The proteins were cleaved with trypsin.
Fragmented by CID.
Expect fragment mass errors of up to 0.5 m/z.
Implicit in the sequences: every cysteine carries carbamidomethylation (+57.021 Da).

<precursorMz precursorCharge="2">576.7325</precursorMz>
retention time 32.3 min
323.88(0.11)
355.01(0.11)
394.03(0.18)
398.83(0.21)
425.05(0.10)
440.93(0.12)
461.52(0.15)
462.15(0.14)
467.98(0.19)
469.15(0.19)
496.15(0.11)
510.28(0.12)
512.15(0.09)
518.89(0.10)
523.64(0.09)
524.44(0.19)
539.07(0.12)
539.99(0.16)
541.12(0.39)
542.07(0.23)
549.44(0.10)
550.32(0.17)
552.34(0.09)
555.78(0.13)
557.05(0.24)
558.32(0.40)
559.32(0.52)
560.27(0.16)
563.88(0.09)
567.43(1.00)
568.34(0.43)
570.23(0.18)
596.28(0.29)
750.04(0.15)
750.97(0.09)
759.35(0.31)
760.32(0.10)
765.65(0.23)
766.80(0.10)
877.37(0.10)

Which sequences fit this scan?
1. DDYYGNSYR - confident

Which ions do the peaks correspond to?
425.05 is y3+ | 596.28 is y5+ | 759.35 is y6+ | 394.03 is b3+ | 557.05 is b4+ | 539.07 is y4+ or b4-H2O+ | 567.43 is prec-H2O++ | 760.32 is y6+ iso1

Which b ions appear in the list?
b3 and b4.